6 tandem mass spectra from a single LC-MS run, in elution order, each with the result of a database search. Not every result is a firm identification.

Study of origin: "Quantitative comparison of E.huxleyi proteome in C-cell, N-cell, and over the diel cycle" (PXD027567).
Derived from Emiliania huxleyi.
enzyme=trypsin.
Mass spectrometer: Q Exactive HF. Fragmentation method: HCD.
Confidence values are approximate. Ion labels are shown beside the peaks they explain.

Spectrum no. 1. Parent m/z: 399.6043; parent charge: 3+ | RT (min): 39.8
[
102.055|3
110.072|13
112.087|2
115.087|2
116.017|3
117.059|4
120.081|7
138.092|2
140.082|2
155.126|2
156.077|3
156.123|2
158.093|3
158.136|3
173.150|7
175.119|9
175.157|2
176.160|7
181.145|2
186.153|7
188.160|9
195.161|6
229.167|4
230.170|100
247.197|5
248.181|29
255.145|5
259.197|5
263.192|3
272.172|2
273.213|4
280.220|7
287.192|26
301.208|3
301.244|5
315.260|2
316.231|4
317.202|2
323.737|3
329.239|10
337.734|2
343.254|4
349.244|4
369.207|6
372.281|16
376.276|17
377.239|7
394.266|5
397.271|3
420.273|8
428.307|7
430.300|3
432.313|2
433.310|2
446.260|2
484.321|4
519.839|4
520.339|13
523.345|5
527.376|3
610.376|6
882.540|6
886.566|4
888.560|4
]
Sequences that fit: unassigned
Observed mass: 1195.791 Da

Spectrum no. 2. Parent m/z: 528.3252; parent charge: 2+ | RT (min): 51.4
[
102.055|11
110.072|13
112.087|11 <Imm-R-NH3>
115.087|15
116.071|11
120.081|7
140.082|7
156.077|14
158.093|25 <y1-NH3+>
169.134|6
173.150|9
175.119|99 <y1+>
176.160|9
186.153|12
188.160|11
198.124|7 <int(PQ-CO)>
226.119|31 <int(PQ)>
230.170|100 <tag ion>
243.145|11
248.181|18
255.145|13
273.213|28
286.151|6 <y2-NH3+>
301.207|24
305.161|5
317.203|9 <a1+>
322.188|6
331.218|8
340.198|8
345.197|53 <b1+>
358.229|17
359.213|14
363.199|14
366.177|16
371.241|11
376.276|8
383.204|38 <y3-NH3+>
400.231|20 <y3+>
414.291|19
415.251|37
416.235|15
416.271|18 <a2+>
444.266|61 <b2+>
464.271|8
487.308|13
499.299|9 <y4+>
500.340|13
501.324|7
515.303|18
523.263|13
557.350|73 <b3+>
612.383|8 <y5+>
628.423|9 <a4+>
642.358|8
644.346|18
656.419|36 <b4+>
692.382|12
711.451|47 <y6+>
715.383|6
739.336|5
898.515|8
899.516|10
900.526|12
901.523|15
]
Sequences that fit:
#1 [TMT6plex]-DVIVPQR, probability 0.75
Observed mass: 1054.636 Da

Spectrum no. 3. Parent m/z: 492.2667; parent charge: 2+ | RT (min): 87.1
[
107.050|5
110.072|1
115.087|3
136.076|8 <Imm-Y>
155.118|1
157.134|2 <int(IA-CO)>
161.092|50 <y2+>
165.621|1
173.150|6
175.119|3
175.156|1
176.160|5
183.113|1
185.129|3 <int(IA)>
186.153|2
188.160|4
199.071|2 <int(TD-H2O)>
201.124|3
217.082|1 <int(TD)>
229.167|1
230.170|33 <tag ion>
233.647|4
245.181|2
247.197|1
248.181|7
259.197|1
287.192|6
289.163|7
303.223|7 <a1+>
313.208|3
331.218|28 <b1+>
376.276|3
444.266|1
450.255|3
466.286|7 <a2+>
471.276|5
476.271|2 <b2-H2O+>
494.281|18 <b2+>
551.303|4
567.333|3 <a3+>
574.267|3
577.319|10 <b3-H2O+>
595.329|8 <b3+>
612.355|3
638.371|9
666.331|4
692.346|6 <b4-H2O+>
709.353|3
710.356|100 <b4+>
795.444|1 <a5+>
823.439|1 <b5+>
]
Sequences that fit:
#1 [TMT6plex]-TYTDIAA, probability 0.65
Observed mass: 982.519 Da

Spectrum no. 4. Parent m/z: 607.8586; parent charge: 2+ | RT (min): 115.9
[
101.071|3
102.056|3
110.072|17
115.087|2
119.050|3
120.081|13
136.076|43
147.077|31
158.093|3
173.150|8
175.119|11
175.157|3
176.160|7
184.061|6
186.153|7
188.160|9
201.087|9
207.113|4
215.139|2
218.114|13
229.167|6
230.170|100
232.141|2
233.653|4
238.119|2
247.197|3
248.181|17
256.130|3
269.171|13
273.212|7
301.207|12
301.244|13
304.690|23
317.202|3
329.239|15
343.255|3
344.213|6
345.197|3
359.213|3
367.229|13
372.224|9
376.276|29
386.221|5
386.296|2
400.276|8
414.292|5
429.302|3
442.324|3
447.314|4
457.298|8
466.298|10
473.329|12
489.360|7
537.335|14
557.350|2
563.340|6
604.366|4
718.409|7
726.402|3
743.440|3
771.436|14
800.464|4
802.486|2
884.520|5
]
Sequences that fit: no confident match
Observed mass: 1213.703 Da

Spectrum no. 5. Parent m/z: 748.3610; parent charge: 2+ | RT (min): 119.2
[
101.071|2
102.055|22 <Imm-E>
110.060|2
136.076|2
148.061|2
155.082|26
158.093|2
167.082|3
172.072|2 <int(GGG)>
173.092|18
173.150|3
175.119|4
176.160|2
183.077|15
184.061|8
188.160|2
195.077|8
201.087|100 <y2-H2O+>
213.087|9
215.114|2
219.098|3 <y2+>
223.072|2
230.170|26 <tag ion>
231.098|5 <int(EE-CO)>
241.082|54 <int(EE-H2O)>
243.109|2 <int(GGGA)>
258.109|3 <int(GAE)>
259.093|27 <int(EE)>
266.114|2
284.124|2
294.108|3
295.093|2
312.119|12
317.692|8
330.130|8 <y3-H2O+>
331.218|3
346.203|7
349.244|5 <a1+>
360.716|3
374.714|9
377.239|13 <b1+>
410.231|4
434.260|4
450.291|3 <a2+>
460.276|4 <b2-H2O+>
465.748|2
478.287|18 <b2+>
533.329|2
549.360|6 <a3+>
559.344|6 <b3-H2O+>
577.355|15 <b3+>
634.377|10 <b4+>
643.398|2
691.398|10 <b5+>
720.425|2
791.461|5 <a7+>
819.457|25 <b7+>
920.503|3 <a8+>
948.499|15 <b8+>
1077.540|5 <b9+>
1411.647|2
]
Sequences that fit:
#1 [TMT6plex]-FTVGGGAEEAEEA, probability 0.99
Elemental formula: C61[13C]4H99N14[15N]O25
Theoretical neutral mass: 1494.7041 Da
Error: +2.2 ppm
Protein match: Elongation factor Ts, mitochondrial (EMIHUDRAFT_439791, R1FWF4)
Observed mass: 1494.707 Da

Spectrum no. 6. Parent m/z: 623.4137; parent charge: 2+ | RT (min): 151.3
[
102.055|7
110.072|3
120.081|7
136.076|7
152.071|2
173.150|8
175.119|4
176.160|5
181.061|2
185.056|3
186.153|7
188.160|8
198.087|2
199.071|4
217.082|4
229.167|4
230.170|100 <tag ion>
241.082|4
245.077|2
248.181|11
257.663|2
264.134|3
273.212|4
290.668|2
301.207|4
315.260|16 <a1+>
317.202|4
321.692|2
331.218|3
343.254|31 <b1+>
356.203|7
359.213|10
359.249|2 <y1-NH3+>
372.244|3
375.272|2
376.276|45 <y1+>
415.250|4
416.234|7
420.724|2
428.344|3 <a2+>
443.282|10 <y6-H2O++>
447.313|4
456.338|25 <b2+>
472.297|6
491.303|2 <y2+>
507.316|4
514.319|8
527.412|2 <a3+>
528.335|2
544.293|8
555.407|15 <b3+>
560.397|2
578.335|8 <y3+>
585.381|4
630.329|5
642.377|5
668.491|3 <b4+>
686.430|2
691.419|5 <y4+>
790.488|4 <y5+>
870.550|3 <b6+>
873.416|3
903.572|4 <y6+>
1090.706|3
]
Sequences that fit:
#1 [TMT6plex]-LLVISDK[TMT6plex], probability 0.85
Elemental formula: C52[13C]8H106N10[15N]2O15
Theoretical neutral mass: 1244.8110 Da
Error: +1.5 ppm
Observed mass: 1244.813 Da